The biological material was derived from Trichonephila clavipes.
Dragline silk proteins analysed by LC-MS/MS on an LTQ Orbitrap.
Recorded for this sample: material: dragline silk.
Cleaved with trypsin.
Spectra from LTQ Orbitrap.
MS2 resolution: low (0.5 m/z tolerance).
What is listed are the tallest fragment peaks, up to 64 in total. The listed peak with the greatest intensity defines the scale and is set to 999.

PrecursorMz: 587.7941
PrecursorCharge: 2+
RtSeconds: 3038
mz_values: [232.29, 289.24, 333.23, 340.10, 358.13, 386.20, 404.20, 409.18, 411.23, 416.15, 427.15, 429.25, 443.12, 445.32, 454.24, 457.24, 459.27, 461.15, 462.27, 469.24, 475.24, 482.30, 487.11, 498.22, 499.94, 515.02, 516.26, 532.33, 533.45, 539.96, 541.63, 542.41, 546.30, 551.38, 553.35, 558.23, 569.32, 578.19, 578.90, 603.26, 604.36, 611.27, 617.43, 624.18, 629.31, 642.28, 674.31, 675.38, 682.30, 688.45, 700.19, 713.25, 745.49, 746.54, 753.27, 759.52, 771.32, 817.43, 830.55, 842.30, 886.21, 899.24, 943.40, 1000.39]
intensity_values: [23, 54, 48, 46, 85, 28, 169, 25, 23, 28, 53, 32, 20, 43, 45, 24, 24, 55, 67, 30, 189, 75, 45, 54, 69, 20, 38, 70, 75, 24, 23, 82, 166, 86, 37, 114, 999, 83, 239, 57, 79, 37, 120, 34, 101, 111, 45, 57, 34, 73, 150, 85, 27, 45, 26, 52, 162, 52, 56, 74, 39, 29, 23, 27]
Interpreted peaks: 232.29 y2; 289.24 y3; 386.20 y4-H2O; 404.20 y4; 416.15 b5; 457.24 y5-H2O; 459.27 a6; 469.24 b6-H2O; 475.24 y5; 546.30 y6; 558.23 b7; 578.90 parent-H2O^2; 611.27 b8-H2O; 617.43 y7; 629.31 b8; 682.30 b9-H2O; 688.45 y8; 700.19 b9; 759.52 y9; 771.32 b10; 830.55 y10; 943.40 b12
Candidates, best first:
  SSAVAAAAAADGGR - confident
PTMs: none
Monoisotopic mass: 1173.5738 Da
Bonds covered: 9 of 13
From protein: Major ampullate spidroin 3B variant 3 (MaSp3B3, A0A8X6WIM3)
Protein positions: 726-739
Taxon: Trichonephila clavipes
Observed mass: 1173.574 Da
Order not fixed by the main ion series: S1-V4, G13-R14